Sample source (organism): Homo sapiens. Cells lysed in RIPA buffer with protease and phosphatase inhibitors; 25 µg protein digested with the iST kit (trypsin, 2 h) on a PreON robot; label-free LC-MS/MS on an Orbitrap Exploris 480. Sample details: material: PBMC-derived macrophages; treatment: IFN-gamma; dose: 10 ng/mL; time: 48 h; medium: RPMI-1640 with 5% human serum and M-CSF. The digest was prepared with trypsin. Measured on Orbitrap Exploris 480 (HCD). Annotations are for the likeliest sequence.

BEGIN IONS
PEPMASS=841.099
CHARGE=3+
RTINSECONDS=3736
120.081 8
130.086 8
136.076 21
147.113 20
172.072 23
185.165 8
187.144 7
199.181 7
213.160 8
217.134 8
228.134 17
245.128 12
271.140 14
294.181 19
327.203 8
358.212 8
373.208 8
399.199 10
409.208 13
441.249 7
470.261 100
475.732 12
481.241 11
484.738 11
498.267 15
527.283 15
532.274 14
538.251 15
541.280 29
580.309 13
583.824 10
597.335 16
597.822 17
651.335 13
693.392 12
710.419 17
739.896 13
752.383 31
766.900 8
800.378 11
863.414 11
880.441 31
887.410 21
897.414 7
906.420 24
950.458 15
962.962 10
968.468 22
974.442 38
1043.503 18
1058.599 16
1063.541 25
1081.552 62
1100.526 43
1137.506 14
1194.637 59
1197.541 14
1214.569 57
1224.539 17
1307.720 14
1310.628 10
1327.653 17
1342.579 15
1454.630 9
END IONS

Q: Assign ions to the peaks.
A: 1081.552 = b10, 1194.637 = b11, 1214.569 = y10, 1100.526 = y9, 752.383 = y6, 880.441 = y7, 541.280 = b10^2, 1063.541 = b10-H2O, 172.072 = int NG, 968.468 = b9, 136.076 = imm. Y, 147.113 = y1, 294.181 = y2, 1043.503 = y8, 597.822 = b11^2, 228.134 = int LN, 1327.653 = y11, 538.251 = y4, 950.458 = b9-H2O, 1307.720 = b12, 532.274 = b10-H2O^2, 1197.541 = y10-NH3, 651.335 = y5, 409.208 = y3, 739.896 = b14^2, 475.732 = b9-H2O^2, 863.414 = y7-NH3, 484.738 = b9^2, 1310.628 = y11-NH3, 120.081 = imm. F, 130.086 = y1-NH3

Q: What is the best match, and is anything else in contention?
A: IGLEEHTSTLLLNGYQTLEDFK, 99%

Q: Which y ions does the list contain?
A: y1, y2, y3, y4, y5, y6, y7, y8, y9, y10 and y11.

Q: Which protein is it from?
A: SAM and SH3 domain-containing protein 3 (SASH3, O75995), residues 264 to 285.